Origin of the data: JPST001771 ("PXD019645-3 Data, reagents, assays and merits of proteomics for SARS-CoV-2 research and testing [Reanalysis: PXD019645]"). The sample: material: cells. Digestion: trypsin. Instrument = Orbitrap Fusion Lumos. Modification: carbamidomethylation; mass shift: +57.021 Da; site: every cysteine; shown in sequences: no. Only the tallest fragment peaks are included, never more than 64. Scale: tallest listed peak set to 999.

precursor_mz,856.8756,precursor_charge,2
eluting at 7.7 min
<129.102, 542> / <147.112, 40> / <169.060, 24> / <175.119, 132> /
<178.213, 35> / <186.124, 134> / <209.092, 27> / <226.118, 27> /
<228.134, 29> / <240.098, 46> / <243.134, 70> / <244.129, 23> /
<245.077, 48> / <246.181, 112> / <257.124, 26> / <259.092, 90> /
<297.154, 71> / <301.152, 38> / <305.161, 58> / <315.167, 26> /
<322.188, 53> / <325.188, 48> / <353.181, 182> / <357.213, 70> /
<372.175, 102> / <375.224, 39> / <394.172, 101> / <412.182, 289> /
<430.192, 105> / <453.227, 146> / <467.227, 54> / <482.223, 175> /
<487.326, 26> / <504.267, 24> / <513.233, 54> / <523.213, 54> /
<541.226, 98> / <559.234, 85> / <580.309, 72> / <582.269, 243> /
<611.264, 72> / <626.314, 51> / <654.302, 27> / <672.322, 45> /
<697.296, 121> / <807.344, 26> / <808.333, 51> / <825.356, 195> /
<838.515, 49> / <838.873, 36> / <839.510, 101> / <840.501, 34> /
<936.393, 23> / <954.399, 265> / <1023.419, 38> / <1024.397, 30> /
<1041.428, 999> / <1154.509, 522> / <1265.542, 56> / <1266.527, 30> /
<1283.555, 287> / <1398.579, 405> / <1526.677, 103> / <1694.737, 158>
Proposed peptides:
- EGKDELSEQDEMFR (confident, 99%)
Molecular formula: C70H109N19O29S; Calculated mass: 1711.7359 Da; Share of listed intensity explained: 66%; Bonds covered: 12 of 13; Measured neutral mass: 1711.737 Da; Residues the ladder does not order: E1-G2
Peaks accounted for: y1 175.119, y2 322.188, y3 453.227, y4 582.269, y5 697.296, y6 825.356, y7 954.399, y8 1041.428, y9 1154.509, y10 1283.555, y11 1398.579, y12 1526.677, b3 315.167, b4 430.192, b5 559.234, b6 672.322, y2-NH3 305.161, y6-H2O 807.344, y6-NH3 808.333, y7-H2O 936.393, y8-H2O 1023.419, y8-NH3 1024.397, y10-H2O 1265.542, y10-NH3 1266.527, b2-H2O 169.060, b3-H2O 297.154, b4-H2O 412.182, b5-H2O 541.226, b6-H2O 654.302, internal GK 186.124, internal EL 243.134, internal KD 244.129, internal DE 245.077, internal GKD 301.152